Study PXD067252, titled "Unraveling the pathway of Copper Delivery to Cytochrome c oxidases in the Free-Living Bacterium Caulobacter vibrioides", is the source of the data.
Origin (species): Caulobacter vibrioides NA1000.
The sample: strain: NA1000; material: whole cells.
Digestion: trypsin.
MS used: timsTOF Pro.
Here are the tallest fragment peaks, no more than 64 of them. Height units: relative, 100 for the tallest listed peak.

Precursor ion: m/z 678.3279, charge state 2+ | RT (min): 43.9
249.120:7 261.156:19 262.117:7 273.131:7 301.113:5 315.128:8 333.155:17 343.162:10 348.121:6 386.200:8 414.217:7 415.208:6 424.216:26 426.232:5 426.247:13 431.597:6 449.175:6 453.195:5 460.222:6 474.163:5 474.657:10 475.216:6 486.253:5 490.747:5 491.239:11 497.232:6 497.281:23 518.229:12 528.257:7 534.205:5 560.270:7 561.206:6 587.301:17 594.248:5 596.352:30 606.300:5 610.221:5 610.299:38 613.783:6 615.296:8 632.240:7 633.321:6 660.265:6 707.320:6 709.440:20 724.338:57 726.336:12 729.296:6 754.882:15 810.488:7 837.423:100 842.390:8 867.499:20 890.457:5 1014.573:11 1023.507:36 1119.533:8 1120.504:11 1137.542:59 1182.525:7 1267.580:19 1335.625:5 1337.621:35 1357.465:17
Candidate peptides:
1) AFNWLNWYGGK - 99%
PTMs: none | Precursor mass error: -3.4 ppm | Cleavages seen: 7 of 10 | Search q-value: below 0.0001 | Protein: Methionine--tRNA ligase (metG, B8H5U4) | Measured neutral mass: 1354.641 Da | Order taken from the database: A1-F2, G9-K11
Marked peaks:
  261.156 y3
  262.117 internal-FN
  333.155 b3
  424.216 y4
  528.257 internal-NWLN
  610.299 y5
  615.296 b5-NH3
  707.320 y6-NH3
  724.338 y6
  837.423 y7
  1023.507 y8
  1120.504 y9-NH3
  1137.542 y9
  1267.580 y10-NH3